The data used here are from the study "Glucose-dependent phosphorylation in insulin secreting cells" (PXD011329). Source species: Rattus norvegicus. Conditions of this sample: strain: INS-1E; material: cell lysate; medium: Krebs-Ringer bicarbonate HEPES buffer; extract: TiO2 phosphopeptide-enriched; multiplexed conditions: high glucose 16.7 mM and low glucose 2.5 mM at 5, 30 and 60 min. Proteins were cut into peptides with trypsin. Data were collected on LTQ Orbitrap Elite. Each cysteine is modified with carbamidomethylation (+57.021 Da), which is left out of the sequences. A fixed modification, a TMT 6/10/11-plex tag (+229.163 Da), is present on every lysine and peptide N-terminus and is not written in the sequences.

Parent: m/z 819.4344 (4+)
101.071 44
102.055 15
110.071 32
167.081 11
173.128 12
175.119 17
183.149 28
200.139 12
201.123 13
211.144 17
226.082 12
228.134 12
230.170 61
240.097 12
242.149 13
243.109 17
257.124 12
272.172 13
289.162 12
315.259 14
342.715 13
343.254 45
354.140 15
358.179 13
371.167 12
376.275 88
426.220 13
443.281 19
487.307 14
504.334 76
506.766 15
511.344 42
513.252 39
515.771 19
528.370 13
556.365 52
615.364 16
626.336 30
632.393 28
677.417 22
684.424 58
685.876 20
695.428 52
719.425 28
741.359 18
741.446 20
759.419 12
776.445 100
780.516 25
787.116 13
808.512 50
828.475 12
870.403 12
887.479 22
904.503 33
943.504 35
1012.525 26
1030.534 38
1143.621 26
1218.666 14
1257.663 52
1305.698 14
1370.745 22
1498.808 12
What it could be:
- VGGLQGSDSLNIQQNQTSGGSLQGSQQK | 99%
PTMs: only the fixed ones; Error: +4.0 ppm; Bonds covered: 19 of 27; Taxon: Rattus norvegicus; Precursor neutral mass: 3273.708 Da
Ion assignments: 376.28 (y(1)) | 504.33 (y(2)) | 632.39 (y(3)) | 719.43 (y(4)) | 776.45 (y(5)) | 904.50 (y(6)) | 1218.67 (y(10)) | 1305.70 (y(11)) | 443.28 (b(3)) | 556.37 (b(4)) | 684.42 (b(5)) | 741.45 (b(6)) | 828.48 (b(7)) | 943.50 (b(8)) | 1030.53 (b(9)) | 1143.62 (b(10)) | 1257.66 (b(11)) | 1370.75 (b(12)) | 1498.81 (b(13)) | 487.31 (y(2)-NH3) | 615.36 (y(3)-NH3) | 759.42 (y(5)-NH3) | 887.48 (y(6)-NH3) | 1012.53 (b(9)-H2O) | 528.37 (a(4)) | 173.13 (int SL-CO) | 200.14 (int LN-CO) | 201.12 (int SL) | 228.13 (int LN) | 242.15 (int LQ) | 243.11 (int QN) | 257.12 (int QQ) | 371.17 (int QQN) | 101.07 (imm Q) | 230.17 (tag ion)